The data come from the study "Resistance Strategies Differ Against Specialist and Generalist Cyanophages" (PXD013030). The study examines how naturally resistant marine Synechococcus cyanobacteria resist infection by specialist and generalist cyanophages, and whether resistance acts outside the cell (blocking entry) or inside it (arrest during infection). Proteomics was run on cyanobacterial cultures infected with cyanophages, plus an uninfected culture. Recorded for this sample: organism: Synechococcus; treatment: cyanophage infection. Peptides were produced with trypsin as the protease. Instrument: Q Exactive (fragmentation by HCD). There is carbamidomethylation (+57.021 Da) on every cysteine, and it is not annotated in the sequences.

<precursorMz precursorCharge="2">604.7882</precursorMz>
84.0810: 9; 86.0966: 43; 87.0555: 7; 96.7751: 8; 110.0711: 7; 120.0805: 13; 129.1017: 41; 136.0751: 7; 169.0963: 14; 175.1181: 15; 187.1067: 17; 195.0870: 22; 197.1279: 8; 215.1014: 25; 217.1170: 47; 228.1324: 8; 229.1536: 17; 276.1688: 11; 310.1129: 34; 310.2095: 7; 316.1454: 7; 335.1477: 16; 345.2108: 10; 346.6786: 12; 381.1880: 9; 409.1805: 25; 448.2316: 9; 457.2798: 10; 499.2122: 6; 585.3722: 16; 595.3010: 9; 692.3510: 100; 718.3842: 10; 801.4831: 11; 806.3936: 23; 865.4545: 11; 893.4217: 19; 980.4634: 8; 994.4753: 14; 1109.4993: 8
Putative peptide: VDTSNPFICR, probability 0.99
Chemical formula: C51H81N15O17S; Mass error: -3.1 ppm; Intensity explained: 50%; Cleavages seen: 9 of 9; Precursor neutral mass: 1207.562 Da; Termini: one end was not made by the enzyme
Interpreted peaks: 692.3510 -> y5, 86.0966 -> imm. L/I, 215.1014 -> b2, 806.3936 -> y6, 893.4217 -> y7, 187.1067 -> a2, 335.1477 -> y2, 175.1181 -> y1, 994.4753 -> y8, 120.0805 -> imm. F, 346.6786 -> y5++, 448.2316 -> y3, 595.3010 -> y4, 1109.4993 -> y9, 87.0555 -> imm. N, 316.1454 -> b3, 499.2122 -> b5-H2O